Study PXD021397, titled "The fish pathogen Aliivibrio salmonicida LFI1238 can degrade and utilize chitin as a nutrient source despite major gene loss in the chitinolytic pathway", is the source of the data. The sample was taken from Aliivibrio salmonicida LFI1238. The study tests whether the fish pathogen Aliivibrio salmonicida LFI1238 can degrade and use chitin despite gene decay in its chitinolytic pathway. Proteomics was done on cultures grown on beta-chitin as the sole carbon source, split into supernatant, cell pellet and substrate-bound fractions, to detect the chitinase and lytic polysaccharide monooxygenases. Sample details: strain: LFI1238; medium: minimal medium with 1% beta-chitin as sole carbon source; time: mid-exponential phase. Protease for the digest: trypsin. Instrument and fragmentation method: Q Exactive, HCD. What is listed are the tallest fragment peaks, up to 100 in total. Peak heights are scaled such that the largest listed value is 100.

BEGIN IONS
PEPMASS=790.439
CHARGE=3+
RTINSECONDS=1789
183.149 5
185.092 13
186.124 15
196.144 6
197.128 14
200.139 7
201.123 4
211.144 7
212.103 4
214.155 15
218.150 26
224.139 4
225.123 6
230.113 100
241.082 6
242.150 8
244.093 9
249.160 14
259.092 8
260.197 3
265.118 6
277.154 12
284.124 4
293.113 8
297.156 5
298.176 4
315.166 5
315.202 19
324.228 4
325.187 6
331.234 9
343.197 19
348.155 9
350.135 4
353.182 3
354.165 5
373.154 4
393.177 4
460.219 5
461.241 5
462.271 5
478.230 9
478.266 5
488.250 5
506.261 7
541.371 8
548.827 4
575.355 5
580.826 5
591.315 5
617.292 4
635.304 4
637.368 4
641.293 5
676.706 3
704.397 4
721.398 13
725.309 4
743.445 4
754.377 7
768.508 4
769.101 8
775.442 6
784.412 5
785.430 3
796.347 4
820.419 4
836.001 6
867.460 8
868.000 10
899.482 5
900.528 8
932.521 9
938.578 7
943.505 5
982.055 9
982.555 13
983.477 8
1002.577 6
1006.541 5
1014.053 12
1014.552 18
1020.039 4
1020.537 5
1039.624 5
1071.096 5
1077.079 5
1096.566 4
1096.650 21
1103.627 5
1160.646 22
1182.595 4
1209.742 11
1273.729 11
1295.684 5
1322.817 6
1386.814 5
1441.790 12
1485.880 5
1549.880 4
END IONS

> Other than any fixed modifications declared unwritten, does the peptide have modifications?
Yes. What should be reported: oxidation on M15.

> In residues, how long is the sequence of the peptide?
A total of 22 residues.

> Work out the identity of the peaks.
230.113 is b3; 218.150 is y2; 1160.646 is y11; 1096.650 is y11-CH4SO; 343.197 is b4; 315.202 is a4; 1014.552 is y18²⁺ M+1; 982.555 is y18-CH4SO²⁺ M+1; 1014.053 is y18²⁺; 1273.729 is y12; 868.000 is y16²⁺; 331.234 is y3; 982.055 is y18-CH4SO²⁺; 478.230 is internal-YEGK; 932.521 is y17²⁺; 983.477 is b9; 541.371 is y5; 242.150 is internal-GAL; 769.101 is precursor-CH4SO³⁺; 900.528 is y17-CH4SO²⁺; 938.578 is y9-CH4SO; 506.261 is b5; 200.139 is y2-H2O; 836.001 is y16-CH4SO²⁺; 1322.817 is y13-CH4SO; 775.442 is y14²⁺; 325.187 is b4-H2O; 1002.577 is y9; 1103.627 is y10; 1020.537 is b19²⁺ M+1; 1039.624 is y10-CH4SO; 297.156 is internal-EGK-H2O; 478.266 is a5; 1386.814 is y13; 462.271 is internal-GKYL; 488.250 is b5-H2O; 580.826 is y11²⁺; 315.166 is internal-EGK; 1485.880 is y14-CH4SO; 768.508 is y7; 820.419 is b8; 637.368 is y12²⁺; 743.445 is y14-CH4SO²⁺; 350.135 is internal-YEG; 617.292 is b6-H2O; 212.103 is b3-H2O; 1549.880 is y14; 635.304 is b6; 324.228 is internal-PII; 201.123 is y2-NH3; 1096.566 is b10; 548.827 is y11-CH4SO²⁺; 1020.039 is b19²⁺

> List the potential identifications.
TGALYEGKYLLGTSM(ox)ARPIIAK, probability 99%

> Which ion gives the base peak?
m/z 230.113: b3, the first 3 residues (TGA), charge 1+.

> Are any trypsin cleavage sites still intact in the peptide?
The chain stayed uncut after K8, which makes 1.